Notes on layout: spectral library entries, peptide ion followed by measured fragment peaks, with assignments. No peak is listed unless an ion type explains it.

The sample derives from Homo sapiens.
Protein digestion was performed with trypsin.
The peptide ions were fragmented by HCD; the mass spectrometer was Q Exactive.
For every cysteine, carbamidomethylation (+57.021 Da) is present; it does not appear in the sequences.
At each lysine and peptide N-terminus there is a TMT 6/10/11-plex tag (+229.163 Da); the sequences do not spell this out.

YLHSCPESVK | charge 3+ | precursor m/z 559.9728
133.043, 12 immonium C(cam)
136.076, 7 immonium Y
199.107, 15 internal PE-CO
227.102, 15 internal PE
230.170, 73 intact tag
248.070, 2 internal SC
296.124, 6 internal PES-H2O
314.134, 7 internal PES
322.192, 45 b(3)^2
356.703, 29 b(4)-H2O^2
365.239, 15 a(1)
365.707, 31 b(4)^2
376.275, 70 y(1)
385.734, 7 y(5)-H2O^2
387.133, 3 internal CPE
393.233, 47 b(1)
394.738, 7 y(5)^2
436.717, 7 b(5)-H2O^2
445.723, 9 b(5)^2
475.345, 20 y(2)
478.322, 15 a(2)
506.318, 100 b(2)
544.366, 2 y(3)-H2O
562.376, 60 y(3)
615.383, 11 a(3)
643.376, 28 b(3)
673.407, 14 y(4)-H2O
691.418, 28 y(4)
702.416, 3 a(4)
712.397, 13 b(4)-H2O
730.408, 11 b(4)
788.471, 51 y(5)
862.445, 8 a(5)
890.436, 2 b(5)
931.484, 2 y(6)-NH3
948.507, 3 y(6)
Assignment confidence: almost certain, 99%

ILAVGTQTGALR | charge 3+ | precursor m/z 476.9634
141.066, 9 internal GT-H2O
158.092, 23 y(1)-NH3
159.076, 7 internal GT
175.119, 49 y(1)
212.103, 2 internal TQ-H2O
230.113, 7 internal TQ
230.170, 78 intact tag
271.176, 7 y(2)-NH3
288.202, 7 y(2)
315.260, 17 a(1)
342.213, 2 y(3)-NH3
343.254, 37 b(1)
359.239, 6 y(3)
399.235, 2 y(4)-NH3
416.262, 33 y(4)
428.343, 2 a(2)
456.338, 61 b(2)
499.379, 9 a(3)
517.309, 31 y(5)
527.375, 100 b(3)
598.448, 7 a(4)
626.444, 26 b(4)
627.357, 2 y(6)-H2O
628.341, 16 y(6)-NH3
645.369, 10 y(6)
683.464, 20 b(5)
785.426, 6 y(8)-H2O
803.437, 11 y(8)
Assignment confidence: almost certain, 99%

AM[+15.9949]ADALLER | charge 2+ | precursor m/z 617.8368
158.092, 4 y(1)-NH3
175.119, 24 y(1)
230.170, 30 intact tag
273.212, 12 a(1)
287.135, 4 y(2)-NH3
301.208, 8 b(1)
304.162, 2 y(2)
384.244, 2 b(2)-CH4SO
400.220, 3 y(3)-NH3
417.245, 2 y(3)
455.281, 2 b(3)-CH4SO
570.309, 27 b(4)-CH4SO
585.838, 100 precursor-CH4SO^2
601.367, 35 y(5)
634.306, 3 b(4)
641.346, 18 b(5)-CH4SO
705.345, 7 b(5)
716.394, 3 y(6)
754.429, 19 b(6)-CH4SO
787.432, 8 y(7)
818.426, 5 b(6)
867.512, 5 b(7)-CH4SO
870.468, 10 y(8)-CH4SO
Assignment confidence: almost certain, 99%